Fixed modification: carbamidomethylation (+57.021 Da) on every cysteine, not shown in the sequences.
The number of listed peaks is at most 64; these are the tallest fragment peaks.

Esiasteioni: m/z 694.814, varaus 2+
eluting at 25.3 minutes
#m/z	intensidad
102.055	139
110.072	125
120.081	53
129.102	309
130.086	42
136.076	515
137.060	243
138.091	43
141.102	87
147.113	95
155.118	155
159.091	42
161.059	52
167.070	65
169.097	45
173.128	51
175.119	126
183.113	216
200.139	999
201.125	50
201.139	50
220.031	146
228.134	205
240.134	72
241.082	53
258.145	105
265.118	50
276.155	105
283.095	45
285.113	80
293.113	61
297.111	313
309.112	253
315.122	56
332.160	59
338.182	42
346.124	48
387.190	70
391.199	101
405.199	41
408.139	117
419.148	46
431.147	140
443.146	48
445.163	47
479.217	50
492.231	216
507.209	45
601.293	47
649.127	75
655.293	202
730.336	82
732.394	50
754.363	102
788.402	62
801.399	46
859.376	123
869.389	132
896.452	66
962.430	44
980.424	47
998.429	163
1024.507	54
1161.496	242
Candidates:
- NLYEDVYSEEK - 0.99
Modifications: none
Elemental formula: C61H89N13O24
Share of listed intensity explained: 55%
Source protein: Glideosome-associated protein 50 (GAP50, Q8I2X3)
Residues whose order the peaks leave open: N1-L2
Peaks accounted for:
- immonium E, 102.055
- y1-H2O, 129.102
- y1-NH3, 130.086
- immonium Y, 136.076
- y1, 147.113
- a2, 200.139
- b2, 228.134
- y2-H2O, 258.145
- internal-YE-CO, 265.118
- y2, 276.155
- internal-YE, 293.113
- internal-SEE, 346.124
- y3-H2O, 387.190
- b3, 391.199
- y3, 405.199
- internal-YED, 408.139
- internal-VYSE, 479.217
- y4, 492.231
- internal-YEDV, 507.209
- y5, 655.293
- y6, 754.363
- y7, 869.389
- y8-H2O, 980.424
- y8, 998.429
- y9, 1161.496

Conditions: Sample: Plasmodium falciparum 3D7. The protease used was trypsin. Fragment spectra were generated by HCD and measured on Q Exactive HF.